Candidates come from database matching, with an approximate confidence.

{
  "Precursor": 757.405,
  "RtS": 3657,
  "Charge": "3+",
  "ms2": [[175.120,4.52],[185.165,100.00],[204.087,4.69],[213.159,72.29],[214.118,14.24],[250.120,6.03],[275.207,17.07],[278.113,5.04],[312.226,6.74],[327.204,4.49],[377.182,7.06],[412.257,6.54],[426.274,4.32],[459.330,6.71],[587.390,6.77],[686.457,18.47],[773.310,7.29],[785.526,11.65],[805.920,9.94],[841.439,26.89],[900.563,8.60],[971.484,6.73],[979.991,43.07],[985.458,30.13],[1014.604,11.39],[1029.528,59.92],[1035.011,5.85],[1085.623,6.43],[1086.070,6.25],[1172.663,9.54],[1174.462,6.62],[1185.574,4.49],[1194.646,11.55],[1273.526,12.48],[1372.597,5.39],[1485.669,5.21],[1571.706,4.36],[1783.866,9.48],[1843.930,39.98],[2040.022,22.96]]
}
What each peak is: {"275.21": "y2", "459.33": "y4", "587.39": "y5", "686.46": "y6", "785.53": "y7", "1014.60": "y9", "1085.62": "y10", "1172.66": "y11", "805.92": "y15++", "841.44": "y16++", "979.99": "y18++", "1029.53": "y19++", "1086.07": "y20++", "213.16": "b2", "312.23": "b3", "426.27": "b4", "985.46": "b9", "1185.57": "b11", "1485.67": "b14", "971.48": "y18-NH3++", "2040.02": "y19-H2O", "185.17": "a2", "214.12": "int(VN)", "250.12": "int(NY-CO)", "278.11": "int(NY)", "327.20": "int(IVN)", "377.18": "int(VNY)", "412.26": "int(VQAI)"}
Assignment: VIVNYATSDISANDVVQAIKK with a sodium ion in place of a proton (+21.982 Da); the site is not settled, probability 90%
Species: Sordaria macrospora
Neutral mass: 2269.193 Da

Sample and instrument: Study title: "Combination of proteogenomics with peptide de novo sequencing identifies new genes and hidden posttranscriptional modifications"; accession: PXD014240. The origin of the sample is Sordaria macrospora. Sample conditions: strain: R19027 (wild type); genotype: wild type; genome: PRJNA391581; material: mycelium; time: 7 days; medium: BMM liquid medium; method: trypsin digestion, pH 8. Proteins were cut into peptides with trypsin.